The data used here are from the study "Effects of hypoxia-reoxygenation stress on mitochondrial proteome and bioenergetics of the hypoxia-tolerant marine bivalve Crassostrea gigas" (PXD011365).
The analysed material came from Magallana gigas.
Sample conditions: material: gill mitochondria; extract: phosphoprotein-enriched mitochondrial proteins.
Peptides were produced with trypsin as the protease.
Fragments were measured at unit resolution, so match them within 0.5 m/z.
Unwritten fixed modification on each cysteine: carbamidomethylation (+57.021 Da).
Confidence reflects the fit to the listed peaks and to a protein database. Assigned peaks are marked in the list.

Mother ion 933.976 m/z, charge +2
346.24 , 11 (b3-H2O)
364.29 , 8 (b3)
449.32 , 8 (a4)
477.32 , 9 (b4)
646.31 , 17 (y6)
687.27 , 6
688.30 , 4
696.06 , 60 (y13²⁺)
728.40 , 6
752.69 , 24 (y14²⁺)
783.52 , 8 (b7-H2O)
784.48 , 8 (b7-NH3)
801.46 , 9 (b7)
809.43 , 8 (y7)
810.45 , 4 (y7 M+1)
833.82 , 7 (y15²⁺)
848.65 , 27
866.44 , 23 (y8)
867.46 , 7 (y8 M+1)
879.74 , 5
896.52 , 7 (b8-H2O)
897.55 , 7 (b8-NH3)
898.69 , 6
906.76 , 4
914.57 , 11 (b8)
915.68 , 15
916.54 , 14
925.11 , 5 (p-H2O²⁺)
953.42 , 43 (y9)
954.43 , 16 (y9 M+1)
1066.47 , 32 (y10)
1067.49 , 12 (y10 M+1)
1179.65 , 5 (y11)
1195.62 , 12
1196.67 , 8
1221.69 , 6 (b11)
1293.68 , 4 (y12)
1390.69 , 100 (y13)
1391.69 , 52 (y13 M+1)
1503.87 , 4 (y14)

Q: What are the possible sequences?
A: LSYLPNLLSGYGCNPAK (confidence 0.99)

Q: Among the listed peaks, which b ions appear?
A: b3, b4, b7, b8 and b11.

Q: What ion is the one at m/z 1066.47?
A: Peak at m/z 1066.47, assigned y10: the last 10 residues (LSGYGCNPAK), charge 1+.

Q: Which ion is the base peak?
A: The m/z 1390.69 peak is y13, meaning the last 13 residues (PNLLSGYGCNPAK), charge 1+.

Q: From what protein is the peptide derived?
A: EF-hand domain-containing protein (A0A8W8MDN1), residues 10 to 26 (shared; other genes: 1).